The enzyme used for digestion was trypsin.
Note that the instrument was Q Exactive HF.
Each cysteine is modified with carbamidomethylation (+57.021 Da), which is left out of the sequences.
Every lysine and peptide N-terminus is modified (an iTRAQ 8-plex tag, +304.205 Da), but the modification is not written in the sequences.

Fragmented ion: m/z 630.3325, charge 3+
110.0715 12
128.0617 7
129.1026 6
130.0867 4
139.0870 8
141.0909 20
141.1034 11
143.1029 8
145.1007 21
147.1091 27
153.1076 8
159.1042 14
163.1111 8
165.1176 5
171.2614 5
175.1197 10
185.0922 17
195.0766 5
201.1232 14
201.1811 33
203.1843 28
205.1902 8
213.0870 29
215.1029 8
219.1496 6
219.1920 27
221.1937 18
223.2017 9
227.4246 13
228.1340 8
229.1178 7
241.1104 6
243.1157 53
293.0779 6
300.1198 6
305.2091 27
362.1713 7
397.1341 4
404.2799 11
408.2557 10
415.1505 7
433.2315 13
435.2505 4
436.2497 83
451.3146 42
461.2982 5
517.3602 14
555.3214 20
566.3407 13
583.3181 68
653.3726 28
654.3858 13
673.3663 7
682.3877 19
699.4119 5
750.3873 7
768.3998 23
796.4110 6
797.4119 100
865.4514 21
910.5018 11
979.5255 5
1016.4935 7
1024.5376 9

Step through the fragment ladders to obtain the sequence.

Since the precursor at m/z 630.3325 has charge 3+, its neutral mass is 1887.976 Da.

Stepping through the y ions from the C-terminus, beginning from water plus a proton (19.018):
y1 451.3146: +432.2968 = K(+304.21)
y2 566.3407: +115.0261 = D
y3 653.3726: +87.0319 = S
y4 768.3998: +115.0272 = D
y5 865.4514: +97.0516 = P
End of the y ladder to MH+: 1023.53 = a gap, left open

b ladder, starting at 1.007 for a proton, read from the N-terminus:
b1 436.2497: +435.2424 = M with the terminal +304.21
b2 583.3181: +147.0684 = F
b3 682.3877: +99.0696 = V
b4 797.4119: +115.0242 = D
b5 910.5018: +113.0899 = L/I
b6 1024.5376: +114.0358 = N

MFVDLNPDSDK, calculated mass 1887.986 Da, is the peptide that was matched. The ladders do not distinguish L from I.

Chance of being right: 99%
Assignments:
internal PD-CO	185.0922
internal DL-CO	201.1232
internal PD	213.0870
internal VD	215.1029
internal LN	228.1340
internal DL	229.1178
internal PDS	300.1198
cleaved tag	305.2091
internal FVD	362.1713
a1	408.2557
y5^2	433.2315
b1	436.2497
y1	451.3146
a2	555.3214
y2	566.3407
b2	583.3181
y3	653.3726
a3	654.3858
b3	682.3877
y4-H2O	750.3873
y4	768.3998
b4	797.4119
y5	865.4514
b5	910.5018
b6	1024.5376